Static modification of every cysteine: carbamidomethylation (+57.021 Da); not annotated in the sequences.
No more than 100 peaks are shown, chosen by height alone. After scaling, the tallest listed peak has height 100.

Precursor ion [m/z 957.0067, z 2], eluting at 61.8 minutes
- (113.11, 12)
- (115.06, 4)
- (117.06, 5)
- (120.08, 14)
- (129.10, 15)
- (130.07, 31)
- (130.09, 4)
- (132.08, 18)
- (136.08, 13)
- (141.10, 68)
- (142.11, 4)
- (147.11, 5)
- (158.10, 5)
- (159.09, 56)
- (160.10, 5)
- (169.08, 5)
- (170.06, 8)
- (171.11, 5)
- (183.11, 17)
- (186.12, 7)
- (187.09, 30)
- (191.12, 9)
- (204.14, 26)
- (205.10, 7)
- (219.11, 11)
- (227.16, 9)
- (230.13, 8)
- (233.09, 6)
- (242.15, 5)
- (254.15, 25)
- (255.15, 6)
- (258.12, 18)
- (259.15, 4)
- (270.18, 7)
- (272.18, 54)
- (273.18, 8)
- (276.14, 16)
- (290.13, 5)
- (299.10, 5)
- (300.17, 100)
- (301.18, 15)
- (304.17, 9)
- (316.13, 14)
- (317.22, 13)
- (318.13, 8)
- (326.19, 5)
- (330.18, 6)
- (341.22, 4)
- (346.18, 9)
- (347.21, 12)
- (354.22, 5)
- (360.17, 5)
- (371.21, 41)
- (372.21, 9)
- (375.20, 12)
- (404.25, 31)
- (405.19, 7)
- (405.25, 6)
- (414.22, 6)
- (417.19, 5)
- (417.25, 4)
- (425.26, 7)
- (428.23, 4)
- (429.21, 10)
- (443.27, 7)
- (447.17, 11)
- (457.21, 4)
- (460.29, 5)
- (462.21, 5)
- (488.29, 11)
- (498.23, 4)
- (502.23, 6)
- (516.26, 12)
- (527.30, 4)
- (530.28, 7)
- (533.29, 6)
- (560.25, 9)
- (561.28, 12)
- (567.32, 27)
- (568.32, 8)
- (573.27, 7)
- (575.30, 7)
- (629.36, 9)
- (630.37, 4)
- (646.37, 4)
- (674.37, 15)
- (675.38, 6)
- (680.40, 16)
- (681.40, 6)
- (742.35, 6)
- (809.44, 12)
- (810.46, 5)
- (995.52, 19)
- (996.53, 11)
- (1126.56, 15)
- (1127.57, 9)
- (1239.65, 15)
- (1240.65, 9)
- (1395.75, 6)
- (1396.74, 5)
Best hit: IWAFGVLMWEIYSLGK (secure, 99%)
Share of listed intensity explained: 62%; Taxon: Homo sapiens; Neutral mass: 1911.999 Da
Identified fragments:
147.11,y1
204.14,y2
317.22,y3
404.25,y4
567.32,y5
680.40,y6
809.44,y7
995.52,y8
1126.56,y9
1239.65,y10
1395.75,y12
300.17,b2
371.21,b3
575.30,b5
674.37,b6
129.10,y1-H2O
130.09,y1-NH3
186.12,y2-H2O
272.18,a2
646.37,a6
171.11,int LG
191.12,int AF-CO
205.10,int FG
219.11,int AF
230.13,int WA-CO
258.12,int WA
270.18,int GVL
276.14,int AFG
290.13,int MW-CO
304.17,int FGV
318.13,int MW
375.20,int AFGV
405.19,int WAF
417.25,int FGVL
429.21,int WEI
447.17,int MWE
462.21,int WAFG
560.25,int LMWE
120.08,Imm-F
136.08,Imm-Y
159.09,Imm-W
160.10,Imm-W isotope
273.18,a2 isotope
301.18,b2 isotope
372.21,b3 isotope
405.25,y4 isotope
568.32,y5 isotope
681.40,y6 isotope
996.53,y8 isotope
1127.57,y9 isotope
1240.65,y10 isotope
1396.74,y12 isotope

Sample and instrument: The material is from Homo sapiens. Note that fragmentation was by HCD.